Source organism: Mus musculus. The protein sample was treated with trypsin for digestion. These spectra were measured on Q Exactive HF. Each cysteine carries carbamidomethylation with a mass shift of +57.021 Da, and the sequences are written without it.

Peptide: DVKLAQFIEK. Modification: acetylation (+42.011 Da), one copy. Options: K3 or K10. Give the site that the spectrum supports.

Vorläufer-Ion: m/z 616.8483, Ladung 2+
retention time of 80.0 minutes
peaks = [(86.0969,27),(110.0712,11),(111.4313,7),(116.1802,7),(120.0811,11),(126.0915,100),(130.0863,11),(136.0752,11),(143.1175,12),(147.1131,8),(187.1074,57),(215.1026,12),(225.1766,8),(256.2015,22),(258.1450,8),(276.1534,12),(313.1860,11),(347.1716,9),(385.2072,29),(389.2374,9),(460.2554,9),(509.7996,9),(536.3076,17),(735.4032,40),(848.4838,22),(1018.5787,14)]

The residue carrying it is K3: DVK(ac)LAQFIEK. The signal assigned to b3 at 385.2072, y6 at 735.4032 and y7 at 848.4838 is compatible with K3 and not with K10.

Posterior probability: 99%
Fragment annotation: 147.1131 -> y1 +K; 276.1534 -> y2 +E; 389.2374 -> y3 +I; 536.3076 -> y4 +F; 735.4032 -> y6 +AQ; 848.4838 -> y7 +L; 1018.5787 -> y8 +K(ac); 509.7996 -> y8(2+); 215.1026 -> b2 +DV; 385.2072 -> b3 +K(ac); 130.0863 -> y1-NH3; 258.1450 -> y2-H2O; 187.1074 -> a2; 313.1860 -> int(LAQ); 347.1716 -> int(AQF); 460.2554 -> int(LAQF); 86.0969 -> imm(L/I); 120.0811 -> imm(F); 126.0915 -> imm(K(ac)-NH3); 143.1175 -> imm(K(ac))